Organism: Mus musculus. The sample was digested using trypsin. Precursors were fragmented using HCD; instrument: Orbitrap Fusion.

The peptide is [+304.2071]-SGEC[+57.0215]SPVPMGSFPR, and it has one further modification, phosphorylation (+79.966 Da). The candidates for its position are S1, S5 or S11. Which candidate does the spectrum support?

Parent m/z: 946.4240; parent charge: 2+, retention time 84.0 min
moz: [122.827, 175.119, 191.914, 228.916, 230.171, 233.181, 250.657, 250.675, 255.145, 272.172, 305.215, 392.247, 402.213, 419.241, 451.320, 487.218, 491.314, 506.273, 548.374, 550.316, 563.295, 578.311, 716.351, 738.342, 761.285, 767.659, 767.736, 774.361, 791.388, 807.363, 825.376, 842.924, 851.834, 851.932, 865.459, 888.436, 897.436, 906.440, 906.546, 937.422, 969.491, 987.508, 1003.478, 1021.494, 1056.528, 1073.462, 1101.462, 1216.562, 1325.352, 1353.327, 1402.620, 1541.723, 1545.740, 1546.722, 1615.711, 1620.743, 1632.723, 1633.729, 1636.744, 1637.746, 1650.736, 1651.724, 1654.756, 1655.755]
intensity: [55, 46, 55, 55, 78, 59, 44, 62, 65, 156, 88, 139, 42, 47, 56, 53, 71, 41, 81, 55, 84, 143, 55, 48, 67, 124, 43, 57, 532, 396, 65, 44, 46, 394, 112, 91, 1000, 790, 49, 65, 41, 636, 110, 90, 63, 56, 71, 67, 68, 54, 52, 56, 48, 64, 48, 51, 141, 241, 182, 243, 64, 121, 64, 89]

The modification is placed on S5, which gives [+304.2071]-SGEC[+57.0215]S[+79.9663]PVPMGSFPR. When tested against b1 at 392.247, b3 at 578.311 and b4 at 738.342, the placement at S5 holds and the placement at S1 does not. The ion evidence from y5 at 563.295, y7 at 791.388 and y9 at 987.508 matches a modified S5 and not a modification on S11.

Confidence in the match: high
Fragment ions:
p-H3PO4(2+) 897.436
y9 987.508
y7 791.388
b5-H3PO4 807.363
y2 272.172
b3 578.311
b1 392.247
b7-H3PO4 1003.478
cleaved tag 305.215
y5 563.295
b7 1101.462
y11-H3PO4 1216.562
y2-NH3 255.145
p-H2O(2+) 937.422
y10-H3PO4 1056.528
y7-NH3 774.361
a7 1073.462
a3 550.316
y13-H3PO4 1402.620
b4 738.342
y3 419.241
y1 175.119
y3-NH3 402.213
y9-H2O 969.491
y4 506.273